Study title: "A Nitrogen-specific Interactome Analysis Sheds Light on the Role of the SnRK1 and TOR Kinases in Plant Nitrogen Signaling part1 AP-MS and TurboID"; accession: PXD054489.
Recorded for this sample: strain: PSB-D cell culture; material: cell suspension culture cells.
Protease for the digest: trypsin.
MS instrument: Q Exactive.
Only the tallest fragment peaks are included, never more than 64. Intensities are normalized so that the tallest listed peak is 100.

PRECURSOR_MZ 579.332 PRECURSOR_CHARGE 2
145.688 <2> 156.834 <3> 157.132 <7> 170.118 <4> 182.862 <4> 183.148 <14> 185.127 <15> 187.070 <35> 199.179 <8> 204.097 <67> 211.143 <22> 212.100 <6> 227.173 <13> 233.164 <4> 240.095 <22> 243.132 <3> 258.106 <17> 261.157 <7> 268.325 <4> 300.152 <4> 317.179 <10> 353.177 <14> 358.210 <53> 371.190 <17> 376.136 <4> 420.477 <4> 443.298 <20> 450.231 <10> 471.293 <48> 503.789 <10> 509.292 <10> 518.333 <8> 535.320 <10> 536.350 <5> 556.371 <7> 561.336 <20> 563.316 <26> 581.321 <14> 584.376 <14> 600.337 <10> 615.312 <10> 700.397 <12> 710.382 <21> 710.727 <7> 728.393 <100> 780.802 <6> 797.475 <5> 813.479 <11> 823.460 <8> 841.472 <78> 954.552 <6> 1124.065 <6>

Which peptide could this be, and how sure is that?
EQLPLFIIAN
P(correct): 99%

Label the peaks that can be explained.
157.132 [internal-IA-CO]; 183.148 [internal-LP-CO]; 185.127 [internal-IA]; 187.070 [y2-NH3]; 199.179 [internal-II-CO]; 204.097 [y2]; 211.143 [internal-LP]; 227.173 [internal-II]; 233.164 [internal-LF-CO]; 240.095 [b2-H2O]; 258.106 [b2]; 261.157 [internal-LF]; 300.152 [y3-NH3]; 317.179 [y3]; 353.177 [b3-H2O]; 358.210 [internal-PLF]; 371.190 [b3]; 450.231 [b4-H2O]; 471.293 [internal-LPLF]; 563.316 [b5-H2O]; 581.321 [b5]; 584.376 [internal-PLFII]; 700.397 [a6]; 710.382 [b6-H2O]; 728.393 [b6]; 813.479 [a7]; 823.460 [b7-H2O]; 841.472 [b7]; 954.552 [b8]

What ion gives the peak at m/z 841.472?
m/z 841.472: b7, the first 7 residues (EQLPLFI), charge 1+.

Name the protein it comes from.
Acetyl-CoA carboxylase 2 (ACC2, F4I1L3), residues 2051 to 2060; it is shared, with other genes numbering 4.

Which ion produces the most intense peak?
m/z 728.393: b6, the first 6 residues (EQLPLF), charge 1+.

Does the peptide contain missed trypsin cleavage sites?
No missed sites.